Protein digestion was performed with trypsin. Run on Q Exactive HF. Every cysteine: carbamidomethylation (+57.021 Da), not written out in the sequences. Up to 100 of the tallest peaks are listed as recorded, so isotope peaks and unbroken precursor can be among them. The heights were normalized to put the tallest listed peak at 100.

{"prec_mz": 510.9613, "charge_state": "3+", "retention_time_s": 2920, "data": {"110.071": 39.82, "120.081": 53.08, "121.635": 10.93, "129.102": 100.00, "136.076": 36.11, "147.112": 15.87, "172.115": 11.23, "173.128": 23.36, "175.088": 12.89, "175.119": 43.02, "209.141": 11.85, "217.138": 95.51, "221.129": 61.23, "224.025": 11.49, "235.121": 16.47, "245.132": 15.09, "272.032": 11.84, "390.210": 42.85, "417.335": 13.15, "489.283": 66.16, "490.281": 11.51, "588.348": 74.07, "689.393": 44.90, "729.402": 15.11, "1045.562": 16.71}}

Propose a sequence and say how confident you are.
  MILKENLTVVSQR 0.99

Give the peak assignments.
217.138 = a2, 588.348 = y5, 489.283 = y4, 689.393 = y6, 175.119 = y1, 390.210 = y3, 1045.562 = y9, 729.402 = b6, 245.132 = b2

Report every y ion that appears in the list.
y1, y3, y4, y5, y6 and y9.

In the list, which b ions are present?
b2 and b6.

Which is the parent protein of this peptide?
Dihydroorotate dehydrogenase B (NAD(+)), electron transfer subunit (pyrK, Q8DTU9), residues 1 to 13.